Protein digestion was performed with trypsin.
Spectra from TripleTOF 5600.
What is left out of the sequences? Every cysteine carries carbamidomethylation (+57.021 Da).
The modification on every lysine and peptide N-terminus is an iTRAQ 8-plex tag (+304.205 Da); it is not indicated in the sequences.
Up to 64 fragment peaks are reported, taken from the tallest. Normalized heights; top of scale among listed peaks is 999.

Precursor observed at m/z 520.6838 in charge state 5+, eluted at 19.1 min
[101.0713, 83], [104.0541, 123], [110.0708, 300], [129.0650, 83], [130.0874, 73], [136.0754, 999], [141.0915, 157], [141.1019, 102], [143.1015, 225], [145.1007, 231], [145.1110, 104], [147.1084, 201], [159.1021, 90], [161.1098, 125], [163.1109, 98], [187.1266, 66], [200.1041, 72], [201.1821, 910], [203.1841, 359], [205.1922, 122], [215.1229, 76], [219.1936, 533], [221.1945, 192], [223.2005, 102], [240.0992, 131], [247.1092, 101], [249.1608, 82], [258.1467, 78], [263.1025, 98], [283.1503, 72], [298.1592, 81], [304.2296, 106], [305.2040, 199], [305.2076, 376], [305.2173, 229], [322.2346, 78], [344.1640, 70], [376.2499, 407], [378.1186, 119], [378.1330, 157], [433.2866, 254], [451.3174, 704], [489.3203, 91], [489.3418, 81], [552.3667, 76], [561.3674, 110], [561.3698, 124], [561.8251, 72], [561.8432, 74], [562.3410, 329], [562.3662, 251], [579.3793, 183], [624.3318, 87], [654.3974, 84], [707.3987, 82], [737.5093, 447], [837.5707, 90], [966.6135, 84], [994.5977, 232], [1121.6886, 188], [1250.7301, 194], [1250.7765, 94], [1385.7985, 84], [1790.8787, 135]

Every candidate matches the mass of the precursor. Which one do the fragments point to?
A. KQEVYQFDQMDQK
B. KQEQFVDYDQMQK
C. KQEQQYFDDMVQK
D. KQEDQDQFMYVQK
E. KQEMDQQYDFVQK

C = KQEQQYFDDMVQK. The number of matched b and y ions is 5 for A, 6 for B, 8 for C, 6 for D and 5 for E.

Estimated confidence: 0.99
Peak identities: 136.0754 -> imm(Y); 451.3174 -> y1; 737.5093 -> b1; 562.3410 -> y2-NH3; 433.2866 -> b2(2+); 994.5977 -> b3; 1250.7301 -> b5; 579.3793 -> y2; 104.0541 -> imm(M); 561.3674 -> y2-H2O; 837.5707 -> a2; 966.6135 -> a3; 101.0713 -> imm(Q); 707.3987 -> b6(2+); 561.8432 -> b4(2+)